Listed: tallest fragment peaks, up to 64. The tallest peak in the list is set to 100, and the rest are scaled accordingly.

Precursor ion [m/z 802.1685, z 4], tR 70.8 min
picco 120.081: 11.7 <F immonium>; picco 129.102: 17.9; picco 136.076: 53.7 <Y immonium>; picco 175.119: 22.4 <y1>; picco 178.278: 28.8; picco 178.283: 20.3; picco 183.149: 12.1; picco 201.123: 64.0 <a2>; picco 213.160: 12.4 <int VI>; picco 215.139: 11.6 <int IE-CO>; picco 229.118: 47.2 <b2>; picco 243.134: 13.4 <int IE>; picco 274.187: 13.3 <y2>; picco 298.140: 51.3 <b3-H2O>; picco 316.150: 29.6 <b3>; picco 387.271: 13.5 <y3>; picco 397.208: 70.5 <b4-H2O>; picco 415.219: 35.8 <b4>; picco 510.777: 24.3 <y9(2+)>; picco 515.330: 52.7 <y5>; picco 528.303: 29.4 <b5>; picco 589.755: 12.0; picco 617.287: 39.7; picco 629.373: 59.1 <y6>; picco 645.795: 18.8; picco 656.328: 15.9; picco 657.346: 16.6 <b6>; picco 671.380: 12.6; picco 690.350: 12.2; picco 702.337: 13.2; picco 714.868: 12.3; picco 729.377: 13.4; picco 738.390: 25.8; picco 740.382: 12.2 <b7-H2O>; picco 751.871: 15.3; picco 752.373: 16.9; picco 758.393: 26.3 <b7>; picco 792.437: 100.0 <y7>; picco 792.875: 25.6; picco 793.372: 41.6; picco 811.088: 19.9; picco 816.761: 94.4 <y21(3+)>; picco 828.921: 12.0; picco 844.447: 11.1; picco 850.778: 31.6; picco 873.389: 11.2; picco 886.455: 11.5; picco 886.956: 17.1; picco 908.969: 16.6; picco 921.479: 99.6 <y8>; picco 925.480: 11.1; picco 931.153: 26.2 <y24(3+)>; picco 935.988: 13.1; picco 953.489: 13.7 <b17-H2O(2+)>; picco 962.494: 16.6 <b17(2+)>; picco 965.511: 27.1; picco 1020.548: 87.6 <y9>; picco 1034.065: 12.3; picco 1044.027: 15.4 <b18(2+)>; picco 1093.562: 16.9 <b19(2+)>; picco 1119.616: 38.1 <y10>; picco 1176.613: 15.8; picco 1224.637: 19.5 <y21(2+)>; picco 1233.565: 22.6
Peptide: DLSVIETPPENRFPVQTYVVEYNGALVR 99%
Formula: C145H225N37O45; Mass error: -0.2 ppm; Protein match: Transcription-repair-coupling factor (mfd, P37474); Location: 795-822; Measured neutral mass: 3204.645 Da; Residues the ladder does not order: D1-L2, P8-T17, G24-A25

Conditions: Organism of origin: Bacillus subtilis subsp. subtilis str. 168. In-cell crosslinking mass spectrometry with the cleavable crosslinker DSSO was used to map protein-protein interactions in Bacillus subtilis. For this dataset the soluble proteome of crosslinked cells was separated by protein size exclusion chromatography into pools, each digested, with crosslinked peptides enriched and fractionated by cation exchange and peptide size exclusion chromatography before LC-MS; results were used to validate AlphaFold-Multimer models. Experimental condition: strain: 168; material: cells, soluble proteome; treatment: in-cell crosslinking with DSSO; extract: crosslinked peptides enriched by cation exchange and size exclusion chromatography. Enzymatic digestion was performed using trypsin. The data come from Orbitrap Fusion Lumos.